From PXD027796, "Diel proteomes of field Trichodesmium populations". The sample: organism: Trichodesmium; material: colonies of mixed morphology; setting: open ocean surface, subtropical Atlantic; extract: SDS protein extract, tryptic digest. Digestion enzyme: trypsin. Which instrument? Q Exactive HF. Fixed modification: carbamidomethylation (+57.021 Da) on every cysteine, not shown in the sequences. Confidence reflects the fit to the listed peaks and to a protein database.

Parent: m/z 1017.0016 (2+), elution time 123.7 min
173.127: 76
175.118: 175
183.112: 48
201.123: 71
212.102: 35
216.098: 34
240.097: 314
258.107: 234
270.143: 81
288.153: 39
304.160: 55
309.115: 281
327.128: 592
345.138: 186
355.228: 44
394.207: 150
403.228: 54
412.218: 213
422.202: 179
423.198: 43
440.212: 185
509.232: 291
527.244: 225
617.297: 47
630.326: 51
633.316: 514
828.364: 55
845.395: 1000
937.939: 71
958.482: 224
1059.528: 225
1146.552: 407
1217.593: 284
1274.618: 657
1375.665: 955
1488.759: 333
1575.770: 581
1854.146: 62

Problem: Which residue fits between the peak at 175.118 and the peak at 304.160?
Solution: The spacing of 129.042 matches glutamate (E), whose residue mass is 129.043.

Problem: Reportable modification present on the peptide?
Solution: No modifications to list.

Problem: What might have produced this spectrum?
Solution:
1. EQSISITGASTLPDTEVER (near certain)

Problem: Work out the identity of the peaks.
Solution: int(SI-28) = 173.127; y1 = 175.118; int(SI-18) = 183.112; int(SI) = 201.123; int(QS) = 216.098; b2-18 = 240.097; b2 = 258.107; int(SIS-18) = 270.143; int(SIS) = 288.153; y2 = 304.160; b3-18 = 327.128; b3 = 345.138; y3 = 403.228; b4-18 = 440.212; b5-18 = 527.244; y5 = 633.316; y7-17 = 828.364; y7 = 845.395; y8 = 958.482; y9 = 1059.528; y10 = 1146.552; y11 = 1217.593; y12 = 1274.618; y13 = 1375.665; y14 = 1488.759; y15 = 1575.770

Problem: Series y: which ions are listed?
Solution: y1, y2, y3, y5, y7, y8, y9, y10, y11, y12, y13, y14 and y15.

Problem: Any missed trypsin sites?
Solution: Count: 0.

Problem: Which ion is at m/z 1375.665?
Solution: The ion y13 accounts for m/z 1375.665: the last 13 residues (TGASTLPDTEVER), charge 1+.

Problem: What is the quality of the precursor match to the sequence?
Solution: m/z (calc) = 1017.0053; error = -3.6 ppm.